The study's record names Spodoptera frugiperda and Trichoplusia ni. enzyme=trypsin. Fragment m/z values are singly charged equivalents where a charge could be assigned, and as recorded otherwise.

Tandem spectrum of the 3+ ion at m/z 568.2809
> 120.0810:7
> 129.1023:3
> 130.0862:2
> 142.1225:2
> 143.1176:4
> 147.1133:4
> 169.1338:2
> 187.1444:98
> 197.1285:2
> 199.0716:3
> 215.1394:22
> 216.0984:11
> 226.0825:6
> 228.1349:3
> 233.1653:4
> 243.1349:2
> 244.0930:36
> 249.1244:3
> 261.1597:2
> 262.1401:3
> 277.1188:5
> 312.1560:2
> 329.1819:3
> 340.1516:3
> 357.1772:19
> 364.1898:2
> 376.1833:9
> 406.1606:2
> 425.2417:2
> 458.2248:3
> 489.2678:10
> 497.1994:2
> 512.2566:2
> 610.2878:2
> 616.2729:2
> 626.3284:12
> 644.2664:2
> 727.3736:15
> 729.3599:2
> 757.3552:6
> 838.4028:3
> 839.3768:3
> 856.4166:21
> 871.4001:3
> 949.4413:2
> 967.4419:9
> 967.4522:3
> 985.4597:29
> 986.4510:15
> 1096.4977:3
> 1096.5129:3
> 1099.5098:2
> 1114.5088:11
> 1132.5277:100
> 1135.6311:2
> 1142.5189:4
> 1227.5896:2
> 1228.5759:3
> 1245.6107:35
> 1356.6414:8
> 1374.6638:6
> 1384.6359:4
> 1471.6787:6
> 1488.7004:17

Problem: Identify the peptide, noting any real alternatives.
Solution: TLNEIFEETHLNDK (99%)

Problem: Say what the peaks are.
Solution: 147.1133: y1, 262.1401: y2, 376.1833: y3, 489.2678: y4, 626.3284: y5, 727.3736: y6, 364.1898: y6++, 856.4166: y7, 985.4597: y8, 1132.5277: y9, 1245.6107: y10, 1374.6638: y11, 1488.7004: y12, 215.1394: b2, 329.1819: b3, 458.2248: b4, 129.1023: y1-H2O, 130.0862: y1-NH3, 838.4028: y7-H2O, 967.4522: y8-H2O, 1114.5088: y9-H2O, 1228.5759: y10-NH3, 1356.6414: y11-H2O, 1471.6787: y12-NH3, 197.1285: b2-H2O, 312.1560: b3-NH3, 187.1444: a2, 216.0984: internal NE-CO, 226.0825: internal NE-H2O, 228.1349: internal LN, 233.1653: internal IF-CO, 243.1349: internal EI, 244.0930: internal NE, 249.1244: internal FE-CO, 261.1597: internal IF, 277.1188: internal FE, 357.1772: internal LNE, 406.1606: internal FEE, 497.1994: internal EETH, 120.0810: Imm-F

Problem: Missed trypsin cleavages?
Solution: None present.